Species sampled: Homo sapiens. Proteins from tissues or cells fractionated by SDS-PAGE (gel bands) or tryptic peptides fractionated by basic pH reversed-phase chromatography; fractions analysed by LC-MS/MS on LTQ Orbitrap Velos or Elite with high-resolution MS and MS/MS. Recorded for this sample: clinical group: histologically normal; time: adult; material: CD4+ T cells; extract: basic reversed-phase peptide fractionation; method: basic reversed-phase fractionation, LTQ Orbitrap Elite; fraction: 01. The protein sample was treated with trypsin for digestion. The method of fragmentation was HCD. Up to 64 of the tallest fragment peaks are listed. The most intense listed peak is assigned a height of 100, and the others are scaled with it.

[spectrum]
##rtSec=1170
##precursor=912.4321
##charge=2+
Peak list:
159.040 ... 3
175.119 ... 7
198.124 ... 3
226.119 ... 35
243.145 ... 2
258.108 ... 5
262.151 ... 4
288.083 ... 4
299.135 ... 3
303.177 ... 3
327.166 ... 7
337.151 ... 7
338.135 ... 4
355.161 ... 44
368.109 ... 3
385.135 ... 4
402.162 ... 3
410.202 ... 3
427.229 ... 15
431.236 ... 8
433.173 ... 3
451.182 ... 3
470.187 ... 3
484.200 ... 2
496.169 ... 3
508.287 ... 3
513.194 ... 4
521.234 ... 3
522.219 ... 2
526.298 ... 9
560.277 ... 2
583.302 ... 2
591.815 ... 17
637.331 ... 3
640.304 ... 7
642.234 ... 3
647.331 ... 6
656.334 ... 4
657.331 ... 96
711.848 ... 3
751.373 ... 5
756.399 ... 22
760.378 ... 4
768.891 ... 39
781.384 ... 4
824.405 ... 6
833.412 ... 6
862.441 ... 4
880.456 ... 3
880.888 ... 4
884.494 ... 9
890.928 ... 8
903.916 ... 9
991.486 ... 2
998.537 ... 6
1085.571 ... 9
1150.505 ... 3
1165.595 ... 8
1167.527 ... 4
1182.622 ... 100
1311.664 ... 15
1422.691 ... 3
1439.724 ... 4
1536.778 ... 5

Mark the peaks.
y1+ +R at 175.119 | y2+ +Q at 303.177 | y3+ +Q at 431.236 | y4+ +E at 560.277 | y5+ +P at 657.331 | y6+ +V at 756.399 | y7+ +K at 884.494 | y8+ +N at 998.537 | y9+ +S at 1085.571 | y10+ +P at 1182.622 | y10++ at 591.815 | y11+ +E at 1311.664 | y11++ at 656.334 | y12+ +Q at 1439.724 | y13+ +P at 1536.778 | y13++ at 768.891 | y14++ +E at 833.412 | b1+ +(+43.01)-D at 159.040 | b2+ +E at 288.083 | b3+ +P at 385.135 | b4+ +Q at 513.194 | b5+ +E at 642.234 | b10+ at 1167.527 | y5-NH3+ at 640.304 | y10-NH3+ at 1165.595 | y10-NH3++ at 583.302 | y11-H2O++ at 647.331 | y12-NH3+ at 1422.691 | y12-NH3++ at 711.848 | y13-NH3++ at 760.378 | y14-H2O++ at 824.405 | b4-NH3+ at 496.169 | b10-NH3+ at 1150.505 | parent-NH3++ at 903.916 | internal-PQ-CO at 198.124 | internal-PQ at 226.119 | internal-NK at 243.145 | internal-QE at 258.108 | internal-PSN at 299.135 | internal-EPQ-H2O at 337.151 | internal-EPQ at 355.161 | internal-PSNK at 427.229 | internal-EPQE at 484.200 | internal-PSNKV at 526.298

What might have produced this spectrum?
1. (+43.01)-DEPQEPSNKVPEQQR, probability 99%

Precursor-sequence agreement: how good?
Theory gives m/z 912.4296; the error is then +2.8 ppm.